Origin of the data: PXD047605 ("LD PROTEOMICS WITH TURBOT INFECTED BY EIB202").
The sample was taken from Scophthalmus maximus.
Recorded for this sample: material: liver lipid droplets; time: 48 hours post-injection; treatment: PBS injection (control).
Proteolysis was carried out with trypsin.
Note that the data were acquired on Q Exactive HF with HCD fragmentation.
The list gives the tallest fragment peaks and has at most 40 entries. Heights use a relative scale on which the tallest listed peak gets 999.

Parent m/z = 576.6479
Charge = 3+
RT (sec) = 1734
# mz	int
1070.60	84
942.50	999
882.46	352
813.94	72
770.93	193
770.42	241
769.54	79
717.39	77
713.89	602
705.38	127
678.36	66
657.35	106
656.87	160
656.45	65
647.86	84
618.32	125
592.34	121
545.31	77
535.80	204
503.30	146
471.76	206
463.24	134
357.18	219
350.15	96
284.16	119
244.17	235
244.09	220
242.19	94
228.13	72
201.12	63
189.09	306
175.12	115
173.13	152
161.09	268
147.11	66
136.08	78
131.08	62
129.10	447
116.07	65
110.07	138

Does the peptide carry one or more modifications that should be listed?
Negative.

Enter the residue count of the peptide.
The peptide has 15 residues.

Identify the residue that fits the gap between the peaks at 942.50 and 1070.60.
Difference 128.10, in line with lysine (K) (residue mass 128.09).

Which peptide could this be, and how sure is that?
TSINELKPQVDQLSR
Confidence: confident

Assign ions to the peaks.
a2 at 161.09, int(SI-CO) at 173.13, y1 at 175.12, b2 at 189.09, int(SI) at 201.12, int(IN) at 228.13, int(LK) at 242.19, int(NE) at 244.09, b3-H2O at 284.16, int(INE) at 357.18, y8-NH3++ at 463.24, y8++ at 471.76, y4 at 503.30, y9++ at 535.80, y10++ at 592.34, y5 at 618.32, y11-H2O++ at 647.86, y11++ at 656.87, y12-NH3++ at 705.38, y12++ at 713.89, y6 at 717.39, y14++ at 813.94, y8 at 942.50, y9 at 1070.60